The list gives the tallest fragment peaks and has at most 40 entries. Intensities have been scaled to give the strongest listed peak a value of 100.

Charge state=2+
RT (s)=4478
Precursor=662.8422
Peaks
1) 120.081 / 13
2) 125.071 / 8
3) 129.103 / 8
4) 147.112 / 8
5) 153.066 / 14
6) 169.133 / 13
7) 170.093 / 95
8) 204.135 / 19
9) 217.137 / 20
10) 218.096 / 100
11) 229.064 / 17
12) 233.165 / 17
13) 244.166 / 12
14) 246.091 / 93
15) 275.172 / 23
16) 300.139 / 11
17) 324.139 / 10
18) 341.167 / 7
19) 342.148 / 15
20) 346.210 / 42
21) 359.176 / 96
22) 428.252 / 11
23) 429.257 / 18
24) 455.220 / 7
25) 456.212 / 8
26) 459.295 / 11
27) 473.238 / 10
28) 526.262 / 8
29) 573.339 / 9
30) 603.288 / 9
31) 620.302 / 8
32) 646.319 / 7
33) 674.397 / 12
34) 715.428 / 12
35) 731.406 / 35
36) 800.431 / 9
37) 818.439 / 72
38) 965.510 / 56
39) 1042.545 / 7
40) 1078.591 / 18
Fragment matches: 218.096 is a2, 359.176 is b3, 246.091 is b2, 818.439 is y9, 965.510 is y10, 346.210 is y4, 731.406 is y8, 275.172 is y3, 204.135 is y2, 1078.591 is y11, 229.064 is b2-17, 342.148 is b3-17, 120.081 is Imm-F, 459.295 is y5, 573.339 is y6, 800.431 is y9-18, 147.112 is y1, 129.103 is y1-18, 341.167 is b3-18
Suggested sequence: NMLFSGTNIAAGK picked at isotope +1
Chance of being right: 0.90
Calculated mass: 1322.6653 Da | Matched intensity: 67% | Bonds covered: 10 of 12 | Observed mass: 1323.670 Da (M+1 peak)

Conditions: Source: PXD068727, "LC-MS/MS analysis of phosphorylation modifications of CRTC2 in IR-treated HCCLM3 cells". Sample organism: Homo sapiens. Sample conditions: strain: HCCLM3; material: cells; treatment: ionizing irradiation; extract: CRTC2 pull-down, tryptic digest. enzyme=trypsin. The measurements used Orbitrap Eclipse as the mass spectrometer and HCD for fragmentation.